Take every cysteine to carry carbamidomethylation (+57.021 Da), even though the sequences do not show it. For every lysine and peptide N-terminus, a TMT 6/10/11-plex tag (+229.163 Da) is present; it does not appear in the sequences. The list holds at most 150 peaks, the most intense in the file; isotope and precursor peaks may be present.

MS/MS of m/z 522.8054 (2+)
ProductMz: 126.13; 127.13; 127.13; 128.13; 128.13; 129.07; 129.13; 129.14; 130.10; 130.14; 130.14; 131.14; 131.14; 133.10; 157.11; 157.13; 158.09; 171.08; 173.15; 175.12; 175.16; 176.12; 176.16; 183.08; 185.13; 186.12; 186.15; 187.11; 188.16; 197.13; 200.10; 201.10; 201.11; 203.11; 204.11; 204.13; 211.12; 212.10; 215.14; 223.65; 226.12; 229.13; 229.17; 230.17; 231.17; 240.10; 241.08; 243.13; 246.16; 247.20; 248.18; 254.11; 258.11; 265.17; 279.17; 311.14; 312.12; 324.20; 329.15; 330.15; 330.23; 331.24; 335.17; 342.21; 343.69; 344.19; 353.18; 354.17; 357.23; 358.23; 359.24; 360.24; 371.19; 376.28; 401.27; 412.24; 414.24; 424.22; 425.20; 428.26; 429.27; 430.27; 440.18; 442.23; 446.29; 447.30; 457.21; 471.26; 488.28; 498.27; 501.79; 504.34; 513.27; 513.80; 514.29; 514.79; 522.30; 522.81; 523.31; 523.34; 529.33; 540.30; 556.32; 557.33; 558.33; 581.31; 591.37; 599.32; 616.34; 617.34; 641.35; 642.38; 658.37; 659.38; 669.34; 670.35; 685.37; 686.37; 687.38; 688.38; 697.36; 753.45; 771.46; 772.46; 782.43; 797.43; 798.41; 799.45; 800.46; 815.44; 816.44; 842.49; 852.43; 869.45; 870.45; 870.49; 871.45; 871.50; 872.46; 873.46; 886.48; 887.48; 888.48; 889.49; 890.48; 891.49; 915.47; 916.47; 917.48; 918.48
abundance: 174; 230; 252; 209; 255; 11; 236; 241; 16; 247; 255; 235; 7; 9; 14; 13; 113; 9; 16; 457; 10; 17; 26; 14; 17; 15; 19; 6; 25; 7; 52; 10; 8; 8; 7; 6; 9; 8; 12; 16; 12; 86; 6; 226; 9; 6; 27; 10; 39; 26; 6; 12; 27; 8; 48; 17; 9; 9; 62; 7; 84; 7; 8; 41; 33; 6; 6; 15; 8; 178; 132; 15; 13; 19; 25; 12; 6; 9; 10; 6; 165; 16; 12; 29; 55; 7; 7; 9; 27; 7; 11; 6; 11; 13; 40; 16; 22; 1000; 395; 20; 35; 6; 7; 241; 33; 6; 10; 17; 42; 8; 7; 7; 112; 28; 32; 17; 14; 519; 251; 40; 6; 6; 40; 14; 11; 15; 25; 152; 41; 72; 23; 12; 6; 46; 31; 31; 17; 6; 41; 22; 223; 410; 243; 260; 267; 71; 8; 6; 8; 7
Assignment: QAQELAR [fairly high]
Modified residues: only the fixed ones | Monoisotopic mass: 1043.5926 Da | Precursor mass error: +3.4 ppm | Measured neutral mass: 1043.596 Da
Labelled peaks: 175.12 = y(1); 246.16 = y(2); 359.24 = y(3); 488.28 = y(4); 616.34 = y(5); 358.23 = b(1); 429.27 = b(2); 557.33 = b(3); 686.37 = b(4); 799.45 = b(5); 870.49 = b(6); 157.11 = y(1)-H2O; 158.09 = y(1)-NH3; 229.13 = y(2)-NH3; 342.21 = y(3)-NH3; 471.26 = y(4)-NH3; 599.32 = y(5)-NH3; 412.24 = b(2)-NH3; 540.30 = b(3)-NH3; 669.34 = b(4)-NH3; 782.43 = b(5)-NH3; 330.23 = a(1); 401.27 = a(2); 529.33 = a(3); 658.37 = a(4); 771.46 = a(5); 842.49 = a(6); 513.80 = precursor-H2O++; 514.29 = precursor-NH3++; 522.81 = precursor++; 157.13 = LA-CO internal; 185.13 = LA internal; 200.10 = AQ internal; 215.14 = EL-CO internal; 240.10 = QE-H2O internal; 243.13 = EL internal; 258.11 = QE internal; 311.14 = AQE-H2O internal; 329.15 = AQE internal; 353.18 = QEL-H2O internal; 371.19 = QEL internal; 442.23 = AQEL internal; 230.17 = cleaved tag; 126.13 = reporter; 127.13 = reporter; 127.13 = reporter; 128.13 = reporter; 128.13 = reporter; 129.13 = reporter; 129.14 = reporter; 130.14 = reporter; 130.14 = reporter; 131.14 = reporter; 131.14 = reporter; 176.12 = y(1) isotope; 201.11 = AQ internal isotope; 231.17 = cleaved tag isotope; 330.15 = AQE internal isotope; 331.24 = a(1) isotope; 360.24 = y(3) isotope; 430.27 = b(2) isotope; 514.79 = precursor-NH3++ isotope; 523.31 = precursor++ isotope; 558.33 = b(3) isotope; 617.34 = y(5) isotope; 659.38 = a(4) isotope; 670.35 = b(4)-NH3 isotope; 687.38 = b(4) isotope; 688.38 = b(4) 2nd isotope; 772.46 = a(5) isotope; 800.46 = b(5) isotope; 871.50 = b(6) isotope

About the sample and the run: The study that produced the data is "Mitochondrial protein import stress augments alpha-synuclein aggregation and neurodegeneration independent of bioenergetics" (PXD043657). This one is from Mus musculus. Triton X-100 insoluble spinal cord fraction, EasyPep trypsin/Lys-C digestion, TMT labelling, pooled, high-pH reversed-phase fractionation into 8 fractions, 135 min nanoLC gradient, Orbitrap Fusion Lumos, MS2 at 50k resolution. Conditions of this sample: material: spinal cord, Triton X-100 insoluble fraction; extract: 0.5% Triton X-100 insoluble fraction. Digestion: trypsin. The peptides were measured on Orbitrap Fusion Lumos.